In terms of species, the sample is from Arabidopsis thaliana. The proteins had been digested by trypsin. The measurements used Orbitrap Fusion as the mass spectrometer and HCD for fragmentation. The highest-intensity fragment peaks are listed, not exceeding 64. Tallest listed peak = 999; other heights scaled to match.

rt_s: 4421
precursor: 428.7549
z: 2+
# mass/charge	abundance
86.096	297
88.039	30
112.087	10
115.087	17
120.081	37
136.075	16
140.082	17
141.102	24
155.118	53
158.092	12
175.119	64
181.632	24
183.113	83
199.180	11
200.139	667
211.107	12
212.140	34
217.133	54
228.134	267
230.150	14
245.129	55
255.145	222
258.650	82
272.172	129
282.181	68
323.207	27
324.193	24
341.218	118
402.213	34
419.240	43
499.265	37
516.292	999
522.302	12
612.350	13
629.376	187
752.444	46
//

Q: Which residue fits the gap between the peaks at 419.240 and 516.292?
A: Here the gap is 97.052, a match for proline (P) with its residue mass of 97.053.

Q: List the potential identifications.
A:
1. NLIPFPR - 99%

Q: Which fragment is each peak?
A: y4 = 516.29; a2 = 200.14; L/I immonium = 86.10; b2 = 228.13; y2-NH3 = 255.15; y5 = 629.38; y2 = 272.17; b3 = 341.22; y4++ = 258.65; y1 = 175.12; internal PF = 245.13; internal PF-CO = 217.13; y3 = 419.24; y4-NH3 = 499.27; F immonium = 120.08; y3-NH3 = 402.21; b3-H2O = 323.21; b3-NH3 = 324.19; y5-NH3 = 612.35; b2-NH3 = 211.11; y1-NH3 = 158.09; R-NH3 immonium = 112.09

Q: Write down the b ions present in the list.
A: b2 and b3.